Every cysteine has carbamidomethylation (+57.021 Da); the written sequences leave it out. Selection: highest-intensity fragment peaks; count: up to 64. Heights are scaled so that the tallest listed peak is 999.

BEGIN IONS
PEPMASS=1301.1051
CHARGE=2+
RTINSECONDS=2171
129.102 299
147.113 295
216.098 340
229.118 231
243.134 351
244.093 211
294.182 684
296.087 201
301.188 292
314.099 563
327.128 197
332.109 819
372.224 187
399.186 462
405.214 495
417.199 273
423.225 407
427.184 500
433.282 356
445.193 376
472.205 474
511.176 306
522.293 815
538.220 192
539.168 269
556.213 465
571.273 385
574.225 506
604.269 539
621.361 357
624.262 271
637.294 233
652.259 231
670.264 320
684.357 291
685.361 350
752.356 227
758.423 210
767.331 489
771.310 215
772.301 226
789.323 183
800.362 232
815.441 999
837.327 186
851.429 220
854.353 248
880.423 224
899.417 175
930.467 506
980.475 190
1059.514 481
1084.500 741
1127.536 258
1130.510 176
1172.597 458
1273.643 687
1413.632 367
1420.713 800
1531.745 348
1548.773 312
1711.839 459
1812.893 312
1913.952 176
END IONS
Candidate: ESDLENTTYQFTLEDGHVVEFK
P(correct): 99%
Could also be: nothing close
Formula: C115H169N27O42
Precursor error: +1.5 ppm
Matched intensity: 59%
Bonds covered: 17 of 21
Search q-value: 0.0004
Order taken from the database: E1-D3, E5-T7
Peaks accounted for: y(1)-H2O 129.102; y(1) 147.113; internal-NT 216.098; internal-DL 229.118; internal-LE 243.134; internal-EN 244.093; y(2) 294.182; b(3)-H2O 314.099; b(3) 332.109; y(3)-H2O 405.214; a(4) 417.199; y(3) 423.225; b(4)-H2O 427.184; b(4) 445.193; internal-DLEN 472.205; y(4) 522.293; y(5) 621.361; b(6)-H2O 670.264; y(6) 758.423; b(7)-H2O 771.310; b(7)-NH3 772.301; b(7) 789.323; y(7) 815.441; y(8) 930.467; y(9) 1059.514; y(10) 1172.597; y(11) 1273.643; y(12) 1420.713; y(13)-NH3 1531.745; y(13) 1548.773; y(14) 1711.839; y(15) 1812.893

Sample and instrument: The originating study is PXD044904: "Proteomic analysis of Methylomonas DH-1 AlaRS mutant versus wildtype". The sample originates from Methylomonas sp. Cell lysate proteins (100 µg) in TEAB reduced with DTT, alkylated with IAA, trypsin-digested, desalted on Oasis HLB; nanoLC on PepMap C18 50 cm, 130 min gradient; Q Exactive Plus positive mode, data-dependent top 12. Recorded for this sample: strain: DH-1; material: cells; medium: nitrate mineral salts medium with 20% methane. The digest was prepared with trypsin. Acquired on Q Exactive Plus with HCD.